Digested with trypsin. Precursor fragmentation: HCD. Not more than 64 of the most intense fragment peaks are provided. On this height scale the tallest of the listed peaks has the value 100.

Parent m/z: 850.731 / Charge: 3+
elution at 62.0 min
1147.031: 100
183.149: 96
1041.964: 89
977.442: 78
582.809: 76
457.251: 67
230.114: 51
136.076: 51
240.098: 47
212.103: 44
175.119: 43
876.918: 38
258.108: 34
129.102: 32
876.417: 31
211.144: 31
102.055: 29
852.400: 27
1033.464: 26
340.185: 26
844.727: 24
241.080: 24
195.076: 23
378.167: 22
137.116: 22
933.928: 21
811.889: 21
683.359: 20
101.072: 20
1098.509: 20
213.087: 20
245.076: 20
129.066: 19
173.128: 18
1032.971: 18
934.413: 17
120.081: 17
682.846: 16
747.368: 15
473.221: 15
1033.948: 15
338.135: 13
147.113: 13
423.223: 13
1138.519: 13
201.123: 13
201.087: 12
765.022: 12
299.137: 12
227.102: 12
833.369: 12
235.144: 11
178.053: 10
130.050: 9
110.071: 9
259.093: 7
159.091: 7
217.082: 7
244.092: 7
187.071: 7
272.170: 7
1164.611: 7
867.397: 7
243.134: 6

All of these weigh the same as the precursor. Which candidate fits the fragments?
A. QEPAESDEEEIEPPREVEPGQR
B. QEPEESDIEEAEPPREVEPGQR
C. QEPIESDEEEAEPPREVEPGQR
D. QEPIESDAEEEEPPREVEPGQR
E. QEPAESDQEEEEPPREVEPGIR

(C)

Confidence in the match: 0.99
Peak identities: 101.072 -> a1; 102.055 -> immonium E; 175.119 -> y1; 183.149 -> int PI-CO; 201.087 -> int EA; 211.144 -> int PI; 217.082 -> int ES; 227.102 -> int EP; 230.114 -> a2; 240.098 -> b2-H2O; 241.080 -> b2-NH3; 243.134 -> int IE; 245.076 -> int DE; 258.108 -> b2; 259.093 -> int EE; 338.135 -> b3-NH3; 340.185 -> int EPI; 457.251 -> y4; 582.809 -> y10++; 682.846 -> y12++; 747.368 -> y13++; 765.022 -> y20+++; 811.889 -> y14++; 844.727 -> precursor-H2O+++; 876.417 -> y15++; 876.918 -> y15++ isotope; 933.928 -> y16++; 977.442 -> y17++; 1041.964 -> y18++; 1098.509 -> y19++; 1138.519 -> y20-NH3++; 1147.031 -> y20++; 1164.611 -> y10